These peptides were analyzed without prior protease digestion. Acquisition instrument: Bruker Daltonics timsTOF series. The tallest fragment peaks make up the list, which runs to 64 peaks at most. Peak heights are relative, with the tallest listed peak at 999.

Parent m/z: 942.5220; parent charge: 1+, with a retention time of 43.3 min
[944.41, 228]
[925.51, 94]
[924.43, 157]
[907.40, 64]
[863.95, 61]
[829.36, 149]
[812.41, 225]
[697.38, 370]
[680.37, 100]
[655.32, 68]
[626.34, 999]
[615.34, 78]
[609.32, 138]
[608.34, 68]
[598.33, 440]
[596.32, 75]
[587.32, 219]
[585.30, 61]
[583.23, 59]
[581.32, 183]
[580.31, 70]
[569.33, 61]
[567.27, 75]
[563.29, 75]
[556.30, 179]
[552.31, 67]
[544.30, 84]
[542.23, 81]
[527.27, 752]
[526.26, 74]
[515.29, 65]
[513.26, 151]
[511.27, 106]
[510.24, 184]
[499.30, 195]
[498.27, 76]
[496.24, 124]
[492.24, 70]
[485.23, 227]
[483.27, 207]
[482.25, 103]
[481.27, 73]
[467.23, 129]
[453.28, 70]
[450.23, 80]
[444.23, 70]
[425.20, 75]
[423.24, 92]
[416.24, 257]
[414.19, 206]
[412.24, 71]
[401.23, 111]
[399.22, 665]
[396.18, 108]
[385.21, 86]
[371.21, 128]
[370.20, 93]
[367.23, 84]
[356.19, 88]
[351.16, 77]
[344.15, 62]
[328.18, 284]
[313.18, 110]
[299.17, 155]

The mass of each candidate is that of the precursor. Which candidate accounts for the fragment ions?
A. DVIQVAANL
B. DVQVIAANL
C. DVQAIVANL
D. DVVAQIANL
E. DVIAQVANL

Select E (DVIAQVANL). In terms of matched b and y ions, the counts are 4 for A, 2 for B, 5 for C, 4 for D and 8 for E.

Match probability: 0.99
Fragment annotation: y4+ 416.24, y5+ 544.30, y6+ 615.34, b3+ 328.18, b4+ 399.22, b5+ 527.27, b6+ 626.34, b7+ 697.38, y3-H2O+ 299.17, y6-NH3+ 598.33, b5-NH3+ 510.24, b6-H2O+ 608.34, b6-NH3+ 609.32, b7-NH3+ 680.37, prec-NH3+ 925.51, int(IAQ) 313.18, int(AQVA) 370.20, int(VIAQ) 412.24